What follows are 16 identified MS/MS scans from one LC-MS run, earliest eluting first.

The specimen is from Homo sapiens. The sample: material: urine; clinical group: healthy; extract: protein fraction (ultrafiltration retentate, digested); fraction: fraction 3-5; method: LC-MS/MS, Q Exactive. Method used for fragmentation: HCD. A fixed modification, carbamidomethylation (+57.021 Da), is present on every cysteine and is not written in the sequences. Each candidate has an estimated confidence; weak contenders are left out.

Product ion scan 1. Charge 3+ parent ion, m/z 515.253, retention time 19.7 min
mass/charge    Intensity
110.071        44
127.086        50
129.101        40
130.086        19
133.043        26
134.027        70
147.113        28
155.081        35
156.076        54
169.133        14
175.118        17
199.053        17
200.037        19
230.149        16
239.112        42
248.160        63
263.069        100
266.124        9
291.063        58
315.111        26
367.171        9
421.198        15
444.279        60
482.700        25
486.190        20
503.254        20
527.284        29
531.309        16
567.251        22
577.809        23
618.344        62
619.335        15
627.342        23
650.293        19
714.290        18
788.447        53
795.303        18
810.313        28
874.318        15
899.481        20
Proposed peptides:
1. CEVTHQGLSSPVTK selected as M+1 - probable, 90%
Molecular formula: C64H107N19O23S
Share of listed intensity explained: 44%
Observed mass: 1542.737 Da (M+1 peak)
Assigned peaks: immonium H 110.071; y1-H2O 129.101; y1-NH3 130.086; a1 133.043; y1 147.113; y2-H2O 230.149; y2 248.160; THQ internal 367.171; y4 444.279; y10^2 527.284; y5 531.309; y11^2 577.809; y6 618.344; y12^2 627.342; y8 788.447; b7-NH3 795.303; y9-NH3 899.481

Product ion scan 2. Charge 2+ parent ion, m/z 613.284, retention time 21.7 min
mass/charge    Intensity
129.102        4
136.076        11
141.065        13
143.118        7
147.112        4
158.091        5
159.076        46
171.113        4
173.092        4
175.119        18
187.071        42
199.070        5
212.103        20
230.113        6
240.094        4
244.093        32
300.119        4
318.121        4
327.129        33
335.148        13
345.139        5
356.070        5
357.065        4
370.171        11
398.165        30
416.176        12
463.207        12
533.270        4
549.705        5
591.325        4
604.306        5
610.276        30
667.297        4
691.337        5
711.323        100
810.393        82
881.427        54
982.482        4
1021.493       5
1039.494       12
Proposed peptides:
1. DAGTAVTFQCR - secure, 99%
Molecular formula: C50H80N16O18S
Share of listed intensity explained: 86%
Taxon: Homo sapiens
Observed mass: 1224.553 Da
Assigned peaks: AV-CO internal 143.118; y1-NH3 158.091; a2 159.076; AV internal 171.113; TA internal 173.092; y1 175.119; b2 187.071; AGT-H2O internal 212.103; AGT internal 230.113; b3 244.093; y2-NH3 318.121; b4-H2O 327.129; y2 335.148; b4 345.139; b5-H2O 398.165; b5 416.176; y3 463.207; y4 610.276; y5 711.323; y6 810.393; y7 881.427; y8 982.482; y9-H2O 1021.493; y9 1039.494

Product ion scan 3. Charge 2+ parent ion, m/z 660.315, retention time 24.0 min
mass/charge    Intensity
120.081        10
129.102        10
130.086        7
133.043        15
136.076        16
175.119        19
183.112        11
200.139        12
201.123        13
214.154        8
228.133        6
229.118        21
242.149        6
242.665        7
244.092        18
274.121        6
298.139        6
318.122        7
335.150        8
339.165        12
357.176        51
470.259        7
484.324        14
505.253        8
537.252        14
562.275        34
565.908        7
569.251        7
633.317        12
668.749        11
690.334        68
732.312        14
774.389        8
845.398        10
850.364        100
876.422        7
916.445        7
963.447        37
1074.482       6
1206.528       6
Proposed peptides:
1. LDQLCGAGGLCR - secure, 99%
Molecular formula: C52H90N18O18S2
Share of listed intensity explained: 73%
Taxon: Homo sapiens
Observed mass: 1318.615 Da
Assigned peaks: immonium C(cam) 133.043; y1 175.119; a2 201.123; QL-CO internal 214.154; GGL internal 228.133; b2 229.118; QL internal 242.149; DQ internal 244.092; LC internal 274.121; y2-NH3 318.122; y2 335.150; b3-H2O 339.165; b3 357.176; b4 470.259; y4 505.253; y5 562.275; y6 633.317; y7 690.334; y8 850.364; y9 963.447; y10-NH3 1074.482; y11 1206.528

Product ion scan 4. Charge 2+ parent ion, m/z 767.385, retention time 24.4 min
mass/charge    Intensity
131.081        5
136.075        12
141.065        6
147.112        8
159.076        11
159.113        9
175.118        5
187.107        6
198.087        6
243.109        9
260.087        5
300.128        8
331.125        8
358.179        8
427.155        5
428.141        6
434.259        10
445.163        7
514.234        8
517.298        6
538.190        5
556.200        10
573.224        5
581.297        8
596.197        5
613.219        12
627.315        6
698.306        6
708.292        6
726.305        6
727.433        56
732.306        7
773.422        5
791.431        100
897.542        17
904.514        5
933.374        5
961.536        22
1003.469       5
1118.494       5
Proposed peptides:
1. ASGDNQGIPIM[+15.9949]SSIK - secure, 99%
Molecular formula: C63H108N18O24S
Share of listed intensity explained: 79%
Taxon: Homo sapiens
Observed mass: 1532.755 Da
Assigned peaks: a2 131.081; b2-H2O 141.065; y1 147.112; b2 159.076; b3-H2O 198.087; NQ internal 243.109; SGD internal 260.087; NQG internal 300.128; b4 331.125; PIM[+15.9949] internal 358.179; b5-H2O 427.155; b5-NH3 428.141; y4 434.259; b5 445.163; y5-CH4SO 517.298; b6-NH3 556.200; b6 573.224; y5 581.297; b7-NH3 613.219; b8-NH3 726.305; y7-CH4SO 727.433; y7-H2O 773.422; y7 791.431; y9-CH4SO 897.542; y8 904.514; y9 961.536

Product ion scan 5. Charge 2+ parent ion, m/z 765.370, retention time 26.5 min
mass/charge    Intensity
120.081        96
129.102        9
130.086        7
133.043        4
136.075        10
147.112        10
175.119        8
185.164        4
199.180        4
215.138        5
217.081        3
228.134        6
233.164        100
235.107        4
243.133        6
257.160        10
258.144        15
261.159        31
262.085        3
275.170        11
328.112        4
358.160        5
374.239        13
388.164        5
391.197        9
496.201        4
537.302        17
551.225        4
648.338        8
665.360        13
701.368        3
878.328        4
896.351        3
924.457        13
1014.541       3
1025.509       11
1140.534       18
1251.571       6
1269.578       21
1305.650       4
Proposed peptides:
1. FLEDTCVQYVQK - secure, 99%
Molecular formula: C68H104N16O22S
Share of listed intensity explained: 91%
Taxon: Homo sapiens
Observed mass: 1528.725 Da
Assigned peaks: immonium F 120.081; y1-H2O 129.102; y1-NH3 130.086; immonium C(cam) 133.043; immonium Y 136.075; y1 147.112; LE-CO internal 215.138; DT internal 217.081; VQ internal 228.134; a2 233.164; LE internal 243.133; y2-H2O 257.160; y2-NH3 258.144; b2 261.159; TC internal 262.085; y2 275.170; LED internal 358.160; y3 374.239; CVQ internal 388.164; VQY internal 391.197; y4 537.302; CVQY internal 551.225; y5-NH3 648.338; y5 665.360; y7 924.457; y8 1025.509; y9 1140.534; y10-H2O 1251.571; y10 1269.578

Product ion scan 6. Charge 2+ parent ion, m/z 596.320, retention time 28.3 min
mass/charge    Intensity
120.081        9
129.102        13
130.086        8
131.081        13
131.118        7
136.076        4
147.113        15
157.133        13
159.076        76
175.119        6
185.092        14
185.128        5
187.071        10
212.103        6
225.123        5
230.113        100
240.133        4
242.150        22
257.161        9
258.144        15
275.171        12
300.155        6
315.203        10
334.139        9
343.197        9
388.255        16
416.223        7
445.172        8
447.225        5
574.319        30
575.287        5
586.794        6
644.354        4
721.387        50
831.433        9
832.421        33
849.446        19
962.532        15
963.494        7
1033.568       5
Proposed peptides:
1. TGALQFGELQK - secure, 99%
Molecular formula: C53H86N14O17
Share of listed intensity explained: 89%
Taxon: Homo sapiens
Observed mass: 1190.625 Da
Assigned peaks: immonium F 120.081; y1-H2O 129.102; y1-NH3 130.086; a2 131.081; y1 147.113; AL-CO internal 157.133; b2 159.076; AL internal 185.128; GE internal 187.071; b3-H2O 212.103; b3 230.113; LQ internal 242.150; y2-H2O 257.161; y2-NH3 258.144; y2 275.171; GEL internal 300.155; a4 315.203; FGE internal 334.139; b4 343.197; y3 388.255; y7-H2O^2 416.223; FGEL internal 447.225; y5 574.319; y6 721.387; y7-H2O 831.433; y7-NH3 832.421; y7 849.446; y8 962.532; y9 1033.568

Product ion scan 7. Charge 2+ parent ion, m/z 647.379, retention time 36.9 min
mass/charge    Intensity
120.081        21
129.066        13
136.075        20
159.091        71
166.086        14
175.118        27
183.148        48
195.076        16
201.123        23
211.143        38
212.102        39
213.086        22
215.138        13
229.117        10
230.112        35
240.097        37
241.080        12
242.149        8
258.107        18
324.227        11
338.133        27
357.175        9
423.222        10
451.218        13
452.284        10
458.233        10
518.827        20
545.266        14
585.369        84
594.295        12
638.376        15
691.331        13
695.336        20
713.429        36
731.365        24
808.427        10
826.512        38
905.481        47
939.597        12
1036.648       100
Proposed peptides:
1. QEPLLQPLSLR - secure, 99%
Molecular formula: C58H100N16O17
Share of listed intensity explained: 60%
Taxon: Homo sapiens
Observed mass: 1292.743 Da
Assigned peaks: y1 175.118; PL-CO internal 183.148; LS internal 201.123; PL internal 211.143; a2 230.112; b2-H2O 240.097; b2-NH3 241.080; LQ internal 242.149; b2 258.107; PLL internal 324.227; b3-NH3 338.133; b4-NH3 451.218; PLLQ internal 452.284; y9^2 518.827; y5 585.369; precursor-H2O^2 638.376; y6 713.429; y7 826.512; y8 939.597; y9 1036.648

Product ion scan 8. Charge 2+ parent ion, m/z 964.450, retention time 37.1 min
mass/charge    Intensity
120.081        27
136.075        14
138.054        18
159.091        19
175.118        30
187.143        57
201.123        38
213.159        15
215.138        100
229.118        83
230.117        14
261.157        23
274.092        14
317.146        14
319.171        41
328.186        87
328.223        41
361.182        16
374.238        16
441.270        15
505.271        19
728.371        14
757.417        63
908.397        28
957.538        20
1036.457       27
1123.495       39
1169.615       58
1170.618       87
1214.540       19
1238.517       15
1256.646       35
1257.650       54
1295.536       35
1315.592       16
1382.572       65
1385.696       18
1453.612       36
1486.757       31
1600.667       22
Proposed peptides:
1. TLLFASGDSGAGCWSVSGR - secure, 99%
Molecular formula: C82H126N24O28S
Share of listed intensity explained: 45%
Taxon: Homo sapiens
Observed mass: 1926.885 Da
Assigned peaks: immonium F 120.081; immonium W 159.091; y1 175.118; a2 187.143; b2 215.138; LF internal 261.157; y3 319.171; b3 328.223; y5 505.271; y8 908.397; y10 1036.457; y11 1123.495; y12 1238.517; y13 1295.536; y14 1382.572; y15 1453.612; y16 1600.667

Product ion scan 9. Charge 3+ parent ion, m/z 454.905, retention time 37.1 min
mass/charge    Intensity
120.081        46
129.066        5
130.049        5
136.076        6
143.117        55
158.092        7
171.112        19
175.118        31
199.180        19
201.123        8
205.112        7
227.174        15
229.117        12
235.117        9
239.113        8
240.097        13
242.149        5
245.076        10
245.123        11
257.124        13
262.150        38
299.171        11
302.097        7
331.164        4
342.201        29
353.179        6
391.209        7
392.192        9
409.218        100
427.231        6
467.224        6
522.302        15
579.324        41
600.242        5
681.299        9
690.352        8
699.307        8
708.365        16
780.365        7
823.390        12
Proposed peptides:
1. GLQQLDEGLFSR - secure, 99%
Molecular formula: C59H95N17O20
Share of listed intensity explained: 76%
Taxon: Homo sapiens
Observed mass: 1361.693 Da
Assigned peaks: immonium F 120.081; a2 143.117; y1-NH3 158.092; b2 171.112; y1 175.118; LD-CO internal 201.123; y3^2 205.112; LD internal 229.117; LQ internal 242.149; DE internal 245.076; y2-NH3 245.123; QQ internal 257.124; y2 262.150; b3 299.171; DEG internal 302.097; y3-H2O 391.209; y3-NH3 392.192; y3 409.218; b4 427.231; y4 522.302; y5 579.324; y6-H2O 690.352; y6 708.365; y7 823.390

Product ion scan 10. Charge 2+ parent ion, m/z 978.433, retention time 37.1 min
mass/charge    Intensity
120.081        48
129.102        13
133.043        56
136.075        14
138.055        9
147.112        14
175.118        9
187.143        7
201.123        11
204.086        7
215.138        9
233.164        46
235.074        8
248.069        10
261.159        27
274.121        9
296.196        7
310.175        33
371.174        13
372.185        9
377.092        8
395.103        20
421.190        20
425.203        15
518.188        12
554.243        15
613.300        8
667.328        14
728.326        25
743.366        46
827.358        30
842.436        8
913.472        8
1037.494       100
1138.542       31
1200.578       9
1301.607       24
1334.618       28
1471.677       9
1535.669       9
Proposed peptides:
1. FLCSM[+15.9949]YTPICLEDYK - secure, 99%
Molecular formula: C87H130N18O27S3
Share of listed intensity explained: 79%
Taxon: Homo sapiens
Observed mass: 1954.851 Da
Assigned peaks: immonium F 120.081; y1-H2O 129.102; immonium C(cam) 133.043; immonium Y 136.075; y1 147.112; a2 233.164; SM[+15.9949] internal 235.074; CS internal 248.069; b2 261.159; LC internal 274.121; y2 310.175; PIC internal 371.174; CSM[+15.9949]-H2O internal 377.092; CSM[+15.9949] internal 395.103; b3 421.190; y3 425.203; CLED internal 518.188; y4 554.243; PICLE internal 613.300; y5 667.328; PICLED internal 728.326; y6 827.358; y8 1037.494; y9 1138.542; y10 1301.607; y12-CH4SO 1471.677; y12 1535.669

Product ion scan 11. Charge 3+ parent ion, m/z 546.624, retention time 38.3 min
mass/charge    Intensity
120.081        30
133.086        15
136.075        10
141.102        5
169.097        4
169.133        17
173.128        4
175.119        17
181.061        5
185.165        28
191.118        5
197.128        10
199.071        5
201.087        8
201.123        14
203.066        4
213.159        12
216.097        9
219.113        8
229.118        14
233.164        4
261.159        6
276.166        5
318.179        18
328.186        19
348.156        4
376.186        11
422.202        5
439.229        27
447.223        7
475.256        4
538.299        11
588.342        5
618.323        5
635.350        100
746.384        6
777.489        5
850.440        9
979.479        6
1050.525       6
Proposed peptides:
1. VLDLFAESQPVYTR - secure, 99%
Molecular formula: C75H116N18O23
Share of listed intensity explained: 89%
Taxon: Homo sapiens
Observed mass: 1636.850 Da
Assigned peaks: immonium F 120.081; immonium Y 136.075; PV-CO internal 169.133; y1 175.119; a2 185.165; FA-CO internal 191.118; PV internal 197.128; AE internal 201.087; LD-CO internal 201.123; b2 213.159; SQ internal 216.097; FA internal 219.113; LD internal 229.118; LF-CO internal 233.164; LF internal 261.159; y2 276.166; y5^2 318.179; b3 328.186; FAE internal 348.156; DLF internal 376.186; y3-NH3 422.202; y3 439.229; DLFA internal 447.223; y4 538.299; b5 588.342; y5-NH3 618.323; y5 635.350; y6-NH3 746.384; y7 850.440; y8 979.479; y9 1050.525

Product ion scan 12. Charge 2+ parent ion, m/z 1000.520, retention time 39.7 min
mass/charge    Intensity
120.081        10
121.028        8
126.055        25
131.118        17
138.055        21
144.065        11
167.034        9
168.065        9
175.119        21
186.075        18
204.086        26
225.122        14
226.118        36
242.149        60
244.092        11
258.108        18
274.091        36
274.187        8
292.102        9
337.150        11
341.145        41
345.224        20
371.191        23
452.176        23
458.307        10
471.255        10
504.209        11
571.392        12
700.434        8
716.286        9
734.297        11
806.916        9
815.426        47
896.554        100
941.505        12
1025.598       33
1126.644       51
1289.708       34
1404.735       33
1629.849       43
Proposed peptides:
1. IQEPQDYTEPVELLAVR - secure, 99%
Molecular formula: C89H142N22O30
Share of listed intensity explained: 71%
Taxon: Homo sapiens
Observed mass: 1999.025 Da
Assigned peaks: y1 175.119; b2-NH3 225.122; PQ internal 226.118; b2 242.149; QD internal 244.092; QE internal 258.108; y2 274.187; PQD internal 341.145; y3 345.224; b3 371.191; y4 458.307; PQDY internal 504.209; y5 571.392; y6 700.434; PQDYTE internal 734.297; y14-NH3^2 806.916; y14^2 815.426; y8 896.554; y9 1025.598; y10 1126.644; y11 1289.708; y12 1404.735; y14 1629.849

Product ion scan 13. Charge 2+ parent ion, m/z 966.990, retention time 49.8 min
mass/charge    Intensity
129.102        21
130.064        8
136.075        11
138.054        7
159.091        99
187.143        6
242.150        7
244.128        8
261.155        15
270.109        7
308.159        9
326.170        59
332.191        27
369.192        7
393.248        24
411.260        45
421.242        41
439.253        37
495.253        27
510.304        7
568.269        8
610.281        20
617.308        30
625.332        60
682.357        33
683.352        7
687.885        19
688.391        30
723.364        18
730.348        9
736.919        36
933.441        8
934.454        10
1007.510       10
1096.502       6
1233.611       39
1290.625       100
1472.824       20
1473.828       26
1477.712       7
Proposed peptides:
1. Q[+0.9840]LTLWGPEGNILDYANK - secure, 98%
Molecular formula: C88H133N21O28
Share of listed intensity explained: 64%
Taxon: Homo sapiens
Observed mass: 1931.965 Da
Assigned peaks: y1-H2O 129.102; immonium Y 136.075; immonium W 159.091; y2-NH3 244.128; y2 261.155; b3-H2O 326.170; y3 332.191; b4-H2O 439.253; y4 495.253; y5 610.281; y11^2 617.308; b5-H2O 625.332; b6-H2O 682.357; y6 723.364; y13-NH3^2 730.348; y9 1007.510; y11 1233.611; y12 1290.625

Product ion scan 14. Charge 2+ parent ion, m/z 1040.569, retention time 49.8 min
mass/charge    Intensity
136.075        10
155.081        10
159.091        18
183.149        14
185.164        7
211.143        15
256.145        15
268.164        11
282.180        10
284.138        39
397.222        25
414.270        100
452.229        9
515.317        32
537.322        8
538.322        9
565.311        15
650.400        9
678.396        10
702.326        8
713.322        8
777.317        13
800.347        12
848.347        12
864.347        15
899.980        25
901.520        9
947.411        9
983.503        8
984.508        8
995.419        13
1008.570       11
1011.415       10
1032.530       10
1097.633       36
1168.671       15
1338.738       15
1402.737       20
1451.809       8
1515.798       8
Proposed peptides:
1. LPAPWLSM[+15.9949]APVSWITPGLK - secure, 99%
Molecular formula: C100H154N22O24S
Share of listed intensity explained: 76%
Taxon: Homo sapiens
Observed mass: 2079.123 Da
Assigned peaks: PG internal 155.081; immonium W 159.091; a2 183.149; b2 211.143; PW-CO internal 256.145; APV internal 268.164; b3 282.180; PW internal 284.138; PWL internal 397.222; y4 414.270; PAPW internal 452.229; y5 515.317; b5 565.311; a6 650.400; b6 678.396; PWLSM[+15.9949]A internal 702.326; y16^2 899.980; y8 901.520; b9 983.503; b9 M+1 984.508; precursor-CH4SO^2 1008.570; y10 1097.633; y11 1168.671; y13-CH4SO 1338.738; y13 1402.737

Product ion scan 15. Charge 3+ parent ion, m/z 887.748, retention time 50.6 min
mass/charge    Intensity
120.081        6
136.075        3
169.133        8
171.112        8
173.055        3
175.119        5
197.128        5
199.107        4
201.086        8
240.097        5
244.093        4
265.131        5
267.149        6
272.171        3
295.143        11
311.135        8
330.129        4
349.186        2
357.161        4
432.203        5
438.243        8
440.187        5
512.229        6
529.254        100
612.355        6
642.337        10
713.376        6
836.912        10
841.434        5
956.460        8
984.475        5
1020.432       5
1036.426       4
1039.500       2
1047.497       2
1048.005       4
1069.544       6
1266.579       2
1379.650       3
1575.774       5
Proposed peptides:
1. FFLCSM[+15.9949]YAPVCTVLDQAIPPCR - secure, 99%
Molecular formula: C118H181N29O33S4
Share of listed intensity explained: 69%
Taxon: Homo sapiens
Observed mass: 2660.222 Da
Assigned peaks: immonium F 120.081; immonium Y 136.075; PV-CO internal 169.133; y1 175.119; PV internal 197.128; DQ internal 244.093; y4^2 265.131; a2 267.149; b2 295.143; PVC internal 357.161; y3 432.203; y4-NH3 512.229; y4 529.254; y5 642.337; y6 713.376; y7 841.434; y8 956.460; b8 1036.426; y18^2 1047.497; y18^2 M+1 1048.005; y9 1069.544

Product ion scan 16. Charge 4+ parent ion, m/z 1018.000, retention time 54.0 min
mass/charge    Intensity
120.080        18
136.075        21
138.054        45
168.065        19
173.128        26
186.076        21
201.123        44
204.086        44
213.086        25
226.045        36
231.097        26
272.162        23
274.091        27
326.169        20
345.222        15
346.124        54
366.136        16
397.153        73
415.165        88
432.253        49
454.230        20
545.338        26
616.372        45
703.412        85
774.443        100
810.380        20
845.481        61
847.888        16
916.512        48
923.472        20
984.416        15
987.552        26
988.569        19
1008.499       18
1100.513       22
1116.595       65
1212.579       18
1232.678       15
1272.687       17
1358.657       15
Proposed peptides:
1. CGLTEDPDLQVSAMQHQTVLELTETGVEAAAASAISVAR - probable, 90%
Molecular formula: C170H282N48O63S2
Share of listed intensity explained: 57%
Taxon: Homo sapiens
Observed mass: 4067.971 Da
Assigned peaks: TV-CO internal 173.128; TV internal 201.123; DP internal 213.086; TE internal 231.097; PDL internal 326.169; y3 345.222; TED internal 346.124; y4 432.253; PDLQ internal 454.230; y5 545.338; y6 616.372; y7 703.412; y8 774.443; y9 845.481; y10 916.512; y19^2 923.472; y11 987.552; y12 1116.595; y14 1272.687